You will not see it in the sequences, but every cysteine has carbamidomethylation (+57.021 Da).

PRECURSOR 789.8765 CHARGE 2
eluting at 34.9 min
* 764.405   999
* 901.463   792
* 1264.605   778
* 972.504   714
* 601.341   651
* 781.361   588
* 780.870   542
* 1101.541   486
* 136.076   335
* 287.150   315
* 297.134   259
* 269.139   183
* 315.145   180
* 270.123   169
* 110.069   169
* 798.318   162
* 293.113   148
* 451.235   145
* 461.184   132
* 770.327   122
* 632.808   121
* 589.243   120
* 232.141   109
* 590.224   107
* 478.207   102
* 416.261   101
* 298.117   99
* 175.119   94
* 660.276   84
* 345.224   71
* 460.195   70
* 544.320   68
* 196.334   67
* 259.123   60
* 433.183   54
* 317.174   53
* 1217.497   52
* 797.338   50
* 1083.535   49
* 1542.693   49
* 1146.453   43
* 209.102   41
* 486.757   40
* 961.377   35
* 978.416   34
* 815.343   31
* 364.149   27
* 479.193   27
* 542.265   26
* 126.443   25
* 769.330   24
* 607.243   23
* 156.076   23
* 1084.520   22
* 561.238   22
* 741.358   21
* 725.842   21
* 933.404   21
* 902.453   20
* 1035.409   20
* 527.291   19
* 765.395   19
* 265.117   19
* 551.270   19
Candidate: QWYEAHYGQALGR
Reliability: near certain
Mods: none; Elemental formula: C72H99N21O20; Error: +0.6 ppm; Bond coverage: 12 of 12; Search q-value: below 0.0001; Protein match: 40S ribosomal protein S8 (SMACR_06264, A0A8S8ZEW7); Organism: Sordaria macrospora
Marked peaks: imm. H at 110.069, imm. Y at 136.076, y1 at 175.119, internal AH at 209.102, y2 at 232.141, internal YE-28 at 265.117, a2 at 287.150, internal YE at 293.113, b2-18 at 297.134, b2-17 at 298.117, b2 at 315.145, y3 at 345.224, internal YEA at 364.149, y4 at 416.261, y8(2+) at 451.235, b3-18 at 460.195, b3-17 at 461.184, b3 at 478.207, internal WYE at 479.193, y9(2+) at 486.757, y5-17 at 527.291, y10-18(2+) at 542.265, y5 at 544.320, y10(2+) at 551.270, b4-18 at 589.243, b4-17 at 590.224, y6 at 601.341, b4 at 607.243, y11(2+) at 632.808, b5-18 at 660.276, y12(2+) at 725.842, y7 at 764.405, precursor-18(2+) at 780.870, precursor-17(2+) at 781.361, b6-18 at 797.338, b6-17 at 798.318, b6 at 815.343, y8 at 901.463, b7-17 at 961.377, y9 at 972.504, b7 at 978.416, y10-18 at 1083.535, y10-17 at 1084.520, y10 at 1101.541, b9-17 at 1146.453, b10-17 at 1217.497, y11 at 1264.605

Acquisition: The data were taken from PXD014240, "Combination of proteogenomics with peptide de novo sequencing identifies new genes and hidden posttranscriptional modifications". This sample is of Sordaria macrospora origin. Sample conditions: strain: R19027 (wild type); genotype: wild type; genome: PRJNA391581; material: mycelium; time: 7 days; medium: BMM liquid medium; method: trypsin digestion, pH 8. Enzymatic digestion was performed using trypsin.